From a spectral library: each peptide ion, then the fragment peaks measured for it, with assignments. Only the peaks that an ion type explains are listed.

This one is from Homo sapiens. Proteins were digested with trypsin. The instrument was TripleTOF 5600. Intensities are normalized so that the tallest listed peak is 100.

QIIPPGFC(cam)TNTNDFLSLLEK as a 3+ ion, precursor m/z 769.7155
86.097	36	immonium L/I
120.080	25	immonium F
129.102	13	y1-H2O
133.041	14	immonium C(cam)
201.122	14	internal LS
214.152	100	a2
224.139	32	b2-H2O
242.149	85	b2
252.131	35	internal PPG
258.143	30	y2-H2O
276.151	32	y2
337.218	35	b3-H2O
355.233	50	b3
356.215	18	internal LLE
389.235	47	y3
399.197	24	internal PPGF
502.314	23	y4
559.230	39	internal PPGFC(cam)
589.326	14	b6-NH3
589.344	30	y5
606.352	32	b6
660.269	19	internal PPGFC(cam)T
702.425	53	y6
735.415	18	b7-H2O
753.421	32	b7
849.503	30	y7
964.516	21	y8
967.954	16	y17-H2O^2
968.460	52	y17-NH3^2
976.961	23	y17^2
1078.577	51	y9
1179.613	37	y10
1293.649	39	y11
1394.698	21	y12
Estimated confidence: very high